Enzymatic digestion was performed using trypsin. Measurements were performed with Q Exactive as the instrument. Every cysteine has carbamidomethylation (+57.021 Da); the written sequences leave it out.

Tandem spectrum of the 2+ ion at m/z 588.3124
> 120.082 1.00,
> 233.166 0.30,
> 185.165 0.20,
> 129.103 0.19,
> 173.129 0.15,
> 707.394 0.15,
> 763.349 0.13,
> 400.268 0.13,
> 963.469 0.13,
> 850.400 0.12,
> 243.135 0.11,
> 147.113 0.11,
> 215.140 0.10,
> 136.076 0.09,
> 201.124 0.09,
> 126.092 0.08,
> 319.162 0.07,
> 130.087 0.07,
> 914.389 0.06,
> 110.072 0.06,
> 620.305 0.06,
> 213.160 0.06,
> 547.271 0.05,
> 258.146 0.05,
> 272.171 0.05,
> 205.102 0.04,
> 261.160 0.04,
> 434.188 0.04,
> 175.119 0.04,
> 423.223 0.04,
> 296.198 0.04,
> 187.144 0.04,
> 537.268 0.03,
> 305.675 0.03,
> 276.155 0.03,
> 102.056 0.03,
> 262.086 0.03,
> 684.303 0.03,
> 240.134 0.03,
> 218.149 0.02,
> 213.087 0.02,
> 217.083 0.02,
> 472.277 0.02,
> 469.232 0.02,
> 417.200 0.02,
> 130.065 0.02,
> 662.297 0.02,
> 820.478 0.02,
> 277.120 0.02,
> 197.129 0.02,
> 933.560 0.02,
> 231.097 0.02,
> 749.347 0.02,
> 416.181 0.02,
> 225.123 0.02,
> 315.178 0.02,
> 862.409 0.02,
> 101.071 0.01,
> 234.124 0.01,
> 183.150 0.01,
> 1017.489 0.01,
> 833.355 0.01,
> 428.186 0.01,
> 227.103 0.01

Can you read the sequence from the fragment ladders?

The 2+ precursor at m/z 588.3124 corresponds to a neutral mass of 1174.610 Da.

With water plus a proton (19.018) as the starting point, the y ladder from the C-terminus reads:
y1 147.113: +128.095 = K
y3 319.162: +172.049 = a gap consistent with D + G
y4 434.188: +115.026 = D
y5 547.271: +113.083 = L/I
y6 662.297: +115.026 = D
y7 763.349: +101.052 = T
y8 862.409: +99.060 = V
y9 963.469: +101.060 = T
From the last y ion to the whole peptide (MH+): 212.15 = a gap consistent with L/I + V

What the steps support is [212.15]TVTDLD[172.049]K; they leave the rest open. Any L could be I.

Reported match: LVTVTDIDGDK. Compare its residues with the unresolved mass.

LV weighs 212.152, for the gap of 212.15.
GD weighs 172.048, for the gap of 172.049.
The whole peptide comes to 1174.608 Da, against 1174.610 measured.

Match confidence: secure
Labelled peaks:
147.113 y1
319.162 y3
434.188 y4
547.271 y5
662.297 y6
763.349 y7
862.409 y8
963.469 y9
213.160 b2
129.103 y1-H2O
130.087 y1-NH3
416.181 y4-H2O
296.198 b3-H2O
185.165 a2
417.200 int(TVTD)
Probable co-eluting peptide: FLTEM(+15.99)NFEK, charge 2, m/z 587.78; its peaks: b2 261.160, y2 276.155, y3 423.223, y4 537.268, y5 684.303, y7 914.389